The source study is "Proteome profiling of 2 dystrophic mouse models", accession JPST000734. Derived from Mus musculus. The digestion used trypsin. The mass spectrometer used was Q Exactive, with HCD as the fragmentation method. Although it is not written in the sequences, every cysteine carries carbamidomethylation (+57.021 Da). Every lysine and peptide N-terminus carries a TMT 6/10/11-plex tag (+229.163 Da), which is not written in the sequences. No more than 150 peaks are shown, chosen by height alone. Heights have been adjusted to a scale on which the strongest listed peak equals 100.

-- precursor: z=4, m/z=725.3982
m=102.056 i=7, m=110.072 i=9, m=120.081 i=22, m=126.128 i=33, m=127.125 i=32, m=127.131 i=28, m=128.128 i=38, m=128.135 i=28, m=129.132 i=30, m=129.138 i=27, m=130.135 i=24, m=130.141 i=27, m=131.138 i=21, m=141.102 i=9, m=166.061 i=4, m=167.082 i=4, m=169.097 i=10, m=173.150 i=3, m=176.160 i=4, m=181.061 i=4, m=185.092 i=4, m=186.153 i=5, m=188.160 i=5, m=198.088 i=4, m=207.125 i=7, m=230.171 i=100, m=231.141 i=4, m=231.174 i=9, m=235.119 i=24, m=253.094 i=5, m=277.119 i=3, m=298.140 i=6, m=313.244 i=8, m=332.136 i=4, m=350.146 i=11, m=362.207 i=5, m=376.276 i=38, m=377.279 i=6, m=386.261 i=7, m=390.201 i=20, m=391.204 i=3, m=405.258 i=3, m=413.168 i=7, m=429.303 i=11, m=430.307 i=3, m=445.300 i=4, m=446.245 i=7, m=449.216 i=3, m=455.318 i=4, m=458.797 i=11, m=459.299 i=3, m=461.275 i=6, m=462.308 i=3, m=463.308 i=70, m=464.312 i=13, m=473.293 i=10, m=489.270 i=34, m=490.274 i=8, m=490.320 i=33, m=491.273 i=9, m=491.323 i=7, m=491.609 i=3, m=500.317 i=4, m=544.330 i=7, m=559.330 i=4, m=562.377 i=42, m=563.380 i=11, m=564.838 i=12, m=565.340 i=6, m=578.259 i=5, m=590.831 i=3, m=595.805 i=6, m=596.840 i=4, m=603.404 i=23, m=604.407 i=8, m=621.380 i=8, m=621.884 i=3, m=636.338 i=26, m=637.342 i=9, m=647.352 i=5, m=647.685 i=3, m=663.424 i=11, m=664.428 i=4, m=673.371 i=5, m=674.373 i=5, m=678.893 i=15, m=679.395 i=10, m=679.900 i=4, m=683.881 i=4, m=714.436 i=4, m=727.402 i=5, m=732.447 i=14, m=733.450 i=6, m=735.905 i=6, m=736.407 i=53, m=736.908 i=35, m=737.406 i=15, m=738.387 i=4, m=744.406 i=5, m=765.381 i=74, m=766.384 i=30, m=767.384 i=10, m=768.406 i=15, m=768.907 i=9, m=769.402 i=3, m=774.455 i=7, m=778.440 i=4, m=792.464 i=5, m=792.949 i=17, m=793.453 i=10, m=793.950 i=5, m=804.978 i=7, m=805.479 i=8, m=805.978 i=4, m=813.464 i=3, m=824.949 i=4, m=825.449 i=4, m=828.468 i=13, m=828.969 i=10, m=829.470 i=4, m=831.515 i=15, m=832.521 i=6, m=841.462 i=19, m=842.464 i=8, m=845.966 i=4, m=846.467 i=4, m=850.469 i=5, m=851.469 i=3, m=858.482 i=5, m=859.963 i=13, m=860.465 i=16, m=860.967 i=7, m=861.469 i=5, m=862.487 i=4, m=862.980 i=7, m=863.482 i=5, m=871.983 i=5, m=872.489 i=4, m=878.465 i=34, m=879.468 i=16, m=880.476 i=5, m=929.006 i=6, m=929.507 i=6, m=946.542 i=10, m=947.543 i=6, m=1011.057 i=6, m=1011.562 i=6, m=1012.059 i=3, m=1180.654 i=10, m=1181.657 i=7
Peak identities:
y1 +K	376.28
y2 +N	490.32
y3 +I	603.40
y4 +E	732.45
y5 +V	831.52
y6 +D	946.54
y8 +PH	1180.65
y8^2	590.83
y10^2 +AK	804.98
y11^2 +N[+0.9840]	862.49
y14^2 +PAE	1011.06
b1 +C	390.20
b2 +V	489.27
b3 +F	636.34
b4 +E	765.38
b5 +L	878.47
b11^2	859.96
y2-17	473.29
y4-18	714.44
a1	362.21
a2	461.28
a5	850.47
internal PAE	298.14
internal PHD	350.15
internal PAEN[+0.9840]	413.17
internal PHDV	449.22
internal N[+0.9840]AK	544.33
internal PHDVE	578.26
internal EN[+0.9840]AK	673.37
internal PAEN[+0.9840]AK	841.46
imm. E	102.06
imm. H	110.07
imm. F	120.08
whole tag	230.17
reporter ion	126.13
reporter ion	127.13
reporter ion	127.13
reporter ion	128.13
reporter ion	128.14
reporter ion	129.13
reporter ion	129.14
reporter ion	130.14
reporter ion	130.14
reporter ion	131.14
whole tag M+1	231.17
y1 M+1	377.28
b1 M+1	391.20
b2 M+1	490.27
y2 M+1	491.32
y3 M+1	604.41
b3 M+1	637.34
internal EN[+0.9840]AK M+1	674.37
y4 M+1	733.45
b4 M+1	766.38
b4 M+2	767.38
y10^2 M+1	805.48
y10^2 M+2	805.98
y5 M+1	832.52
internal PAEN[+0.9840]AK M+1	842.46
a5 M+1	851.47
b11^2 M+1	860.47
b11^2 M+2	860.97
b11^2 M+3	861.47
b5 M+1	879.47
b5 M+2	880.48
y6 M+1	947.54
y14^2 M+1	1011.56
y14^2 M+2	1012.06
y8 M+1	1181.66
Proposed peptide: CVFELPAEN[+0.9840]AKPHDVEINK, high, 98%
Molecular formula: C121[13C]12H211N28[15N]3O38S
Theoretical neutral mass: 2897.5566 Da
Precursor error: +2.5 ppm
Cleavages seen: 14 of 18
Precursor neutral mass: 2897.564 Da
Order not fixed by the main ion series: P6-E8, A10-K11, P12-H13